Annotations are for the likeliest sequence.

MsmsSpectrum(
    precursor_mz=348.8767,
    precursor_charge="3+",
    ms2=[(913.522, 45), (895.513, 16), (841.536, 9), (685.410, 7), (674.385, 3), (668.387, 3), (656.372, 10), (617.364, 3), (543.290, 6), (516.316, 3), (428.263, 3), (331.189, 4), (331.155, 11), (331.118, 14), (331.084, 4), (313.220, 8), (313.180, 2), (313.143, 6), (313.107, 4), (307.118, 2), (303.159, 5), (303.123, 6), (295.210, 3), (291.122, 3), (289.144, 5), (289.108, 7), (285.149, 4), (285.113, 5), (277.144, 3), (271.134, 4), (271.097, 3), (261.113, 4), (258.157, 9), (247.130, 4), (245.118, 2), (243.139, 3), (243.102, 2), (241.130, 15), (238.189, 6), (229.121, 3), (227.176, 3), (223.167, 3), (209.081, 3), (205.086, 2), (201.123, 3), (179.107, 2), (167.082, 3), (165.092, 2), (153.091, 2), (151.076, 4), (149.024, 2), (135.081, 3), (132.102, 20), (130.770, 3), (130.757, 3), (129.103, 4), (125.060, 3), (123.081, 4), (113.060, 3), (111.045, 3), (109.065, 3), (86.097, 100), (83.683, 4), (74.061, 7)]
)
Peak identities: 74.061 [a1], 86.097 [immonium L/I], 132.102 [y1], 229.121 [y2-H2O], 241.130 [b2-NH3], 247.130 [y2], 258.157 [b2], 428.263 [b4], 516.316 [y4], 617.364 [y5], 656.372 [y6-H2O], 668.387 [b6-NH3], 674.385 [y6], 685.410 [b6], 895.513 [b8-H2O], 913.522 [b8]
Peptide matches:
1. TRLGTRLDL - 99%
PTMs: none
Precursor mass error: -0.5 ppm
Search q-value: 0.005
Stretches of unproven order: T1-R2

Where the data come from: Sample organism: Homo sapiens. Experimental condition: material: leukemic blasts; clinical group: acute myeloid leukemia; extract: MHC class I peptides. Which protease was used? None; the peptides were measured undigested. For these measurements the instrument was Q Exactive HF.